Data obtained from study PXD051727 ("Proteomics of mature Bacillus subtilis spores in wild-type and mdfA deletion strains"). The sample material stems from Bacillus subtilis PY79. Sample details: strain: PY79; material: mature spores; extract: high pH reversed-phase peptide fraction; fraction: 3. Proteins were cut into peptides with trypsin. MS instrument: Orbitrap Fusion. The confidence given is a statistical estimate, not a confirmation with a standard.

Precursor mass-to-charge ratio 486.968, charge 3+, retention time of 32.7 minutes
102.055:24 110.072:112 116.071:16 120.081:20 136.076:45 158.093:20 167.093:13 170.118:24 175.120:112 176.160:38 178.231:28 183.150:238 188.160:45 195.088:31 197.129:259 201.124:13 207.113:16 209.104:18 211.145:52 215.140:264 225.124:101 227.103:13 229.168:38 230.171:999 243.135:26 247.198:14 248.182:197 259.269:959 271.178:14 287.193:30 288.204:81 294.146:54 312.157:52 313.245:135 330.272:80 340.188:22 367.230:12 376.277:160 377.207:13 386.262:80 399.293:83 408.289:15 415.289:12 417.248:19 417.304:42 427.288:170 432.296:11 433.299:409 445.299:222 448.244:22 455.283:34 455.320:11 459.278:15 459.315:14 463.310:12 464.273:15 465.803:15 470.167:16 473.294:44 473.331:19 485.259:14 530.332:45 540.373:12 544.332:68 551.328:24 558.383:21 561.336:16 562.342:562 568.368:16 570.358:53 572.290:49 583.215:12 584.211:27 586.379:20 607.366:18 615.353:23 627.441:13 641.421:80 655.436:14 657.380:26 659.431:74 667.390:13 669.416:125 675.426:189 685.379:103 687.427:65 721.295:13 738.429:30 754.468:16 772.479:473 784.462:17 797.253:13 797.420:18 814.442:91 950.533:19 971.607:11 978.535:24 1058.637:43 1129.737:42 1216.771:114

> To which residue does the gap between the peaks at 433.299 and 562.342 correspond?
A gap of 129.043 fits glutamate (E), residue mass 129.043.

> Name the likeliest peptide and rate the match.
* EISK[TMT6plex]PIEGK[TMT6plex], probability 99%

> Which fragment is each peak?
376.277	y(1)
433.299	y(2)
562.342	y(3)
675.426	y(4)
772.479	y(5)
1129.737	y(6)
1216.771	y(7)
243.135	b(2)
687.427	b(4)
415.289	y(2)-18
544.332	y(3)-18
754.468	y(5)-18
225.124	b(2)-18
312.157	b(3)-18
669.416	b(4)-18
102.055	a(1)
215.140	a(2)
659.431	a(4)
340.188	internal PIE
540.373	internal ISK[TMT6plex]-18
558.383	internal ISK[TMT6plex]
655.436	internal ISK[TMT6plex]P
230.171	tag ion

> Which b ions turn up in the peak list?
b2 and b4.

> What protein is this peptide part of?
Chaperonin GroEL (groEL, P28598), residues 132 to 140 (not unique: other genes encoding it, 1).

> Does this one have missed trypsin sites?
Missed sites: 0.